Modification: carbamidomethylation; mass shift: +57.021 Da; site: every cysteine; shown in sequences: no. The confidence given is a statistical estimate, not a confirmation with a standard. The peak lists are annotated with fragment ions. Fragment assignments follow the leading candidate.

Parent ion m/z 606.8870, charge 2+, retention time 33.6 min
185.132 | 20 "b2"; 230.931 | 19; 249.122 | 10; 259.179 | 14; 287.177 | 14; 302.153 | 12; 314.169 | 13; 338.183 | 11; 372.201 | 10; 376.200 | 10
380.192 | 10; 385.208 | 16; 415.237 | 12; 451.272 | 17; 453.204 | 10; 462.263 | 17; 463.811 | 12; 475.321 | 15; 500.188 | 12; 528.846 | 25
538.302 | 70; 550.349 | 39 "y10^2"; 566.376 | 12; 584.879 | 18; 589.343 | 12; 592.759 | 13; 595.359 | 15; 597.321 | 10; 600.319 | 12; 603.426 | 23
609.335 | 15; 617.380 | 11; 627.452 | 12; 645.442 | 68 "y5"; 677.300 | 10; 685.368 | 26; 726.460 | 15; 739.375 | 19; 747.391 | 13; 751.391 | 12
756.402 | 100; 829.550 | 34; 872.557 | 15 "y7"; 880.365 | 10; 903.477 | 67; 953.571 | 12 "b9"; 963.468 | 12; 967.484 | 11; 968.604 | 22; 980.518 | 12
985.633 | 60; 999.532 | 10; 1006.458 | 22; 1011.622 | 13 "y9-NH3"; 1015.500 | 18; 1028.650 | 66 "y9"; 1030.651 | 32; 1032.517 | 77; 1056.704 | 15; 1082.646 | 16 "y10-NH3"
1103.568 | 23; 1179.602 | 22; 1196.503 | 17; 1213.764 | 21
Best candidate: IAGVNIK(carb)TLLK
Posterior probability: 0.75
Also possible: IAGVNIKTLLK(carb) (confidence 0.10)
The peaks do not settle the modification site.
Observed mass: 1211.759 Da

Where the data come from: The sample analysed here came from Homo sapiens. The protease used was trypsin. Data acquired on maXis.